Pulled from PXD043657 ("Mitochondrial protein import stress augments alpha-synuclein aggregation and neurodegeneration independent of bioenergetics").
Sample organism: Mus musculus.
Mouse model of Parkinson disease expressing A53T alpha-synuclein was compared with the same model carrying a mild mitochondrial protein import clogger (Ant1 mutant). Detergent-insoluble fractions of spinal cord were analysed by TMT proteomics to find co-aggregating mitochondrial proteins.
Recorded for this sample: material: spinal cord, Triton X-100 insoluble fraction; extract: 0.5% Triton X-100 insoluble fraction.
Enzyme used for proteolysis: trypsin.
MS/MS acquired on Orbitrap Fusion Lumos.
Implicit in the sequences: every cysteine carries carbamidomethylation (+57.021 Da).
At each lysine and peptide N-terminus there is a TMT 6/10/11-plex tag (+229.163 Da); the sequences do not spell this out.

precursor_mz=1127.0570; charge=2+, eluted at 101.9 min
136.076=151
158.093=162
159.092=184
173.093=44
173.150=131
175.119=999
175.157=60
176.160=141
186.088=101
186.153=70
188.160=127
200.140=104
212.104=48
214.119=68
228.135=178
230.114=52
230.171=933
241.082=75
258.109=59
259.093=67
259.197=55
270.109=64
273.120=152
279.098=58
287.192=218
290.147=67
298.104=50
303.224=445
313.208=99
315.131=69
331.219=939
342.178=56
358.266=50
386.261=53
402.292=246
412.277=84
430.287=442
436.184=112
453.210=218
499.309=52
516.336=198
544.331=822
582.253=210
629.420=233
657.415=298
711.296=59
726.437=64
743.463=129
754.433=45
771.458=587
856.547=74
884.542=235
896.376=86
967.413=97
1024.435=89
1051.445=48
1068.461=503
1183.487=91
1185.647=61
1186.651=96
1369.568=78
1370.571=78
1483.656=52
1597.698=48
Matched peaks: {"136.08": "Imm-Y", "158.09": "y1-NH3", "159.09": "Imm-W", "173.09": "internal TA", "175.12": "y1", "186.09": "internal GQ", "200.14": "internal NL-CO", "212.10": "internal TAG-H2O", "214.12": "internal VN", "228.14": "internal NL", "230.11": "internal TAG", "230.17": "tag ion", "241.08": "internal EE-H2O", "258.11": "internal QE", "259.09": "internal EE", "273.12": "y2-NH3", "279.10": "internal YD", "290.15": "y2", "303.22": "a1", "315.13": "internal GQE", "331.22": "b1", "342.18": "internal NLN", "402.29": "a2", "412.28": "b2-H2O", "430.29": "b2", "436.18": "y3-NH3", "453.21": "y3", "516.34": "a3", "544.33": "b3", "582.25": "y4", "629.42": "a4", "657.42": "b4", "711.30": "y5", "743.46": "a5", "754.43": "b5-NH3", "771.46": "b5", "856.55": "a6", "884.54": "b6", "896.38": "y7", "967.41": "y8", "1068.46": "y9", "1183.49": "y10", "1185.65": "b8", "1369.57": "y11", "1370.57": "y11+i"}
Suggested sequence: TVNLNLWDTAGQEEYDR (high, 99%)
Modified residues: only the fixed ones
Formula: C95[13C]4H150N25[15N]O34
Calculated monoisotopic mass: 2252.0912 Da
Error: +3.6 ppm
Cleavages seen: 15 of 16
Taxon: Mus musculus
Stretches of unproven order: G11-Q12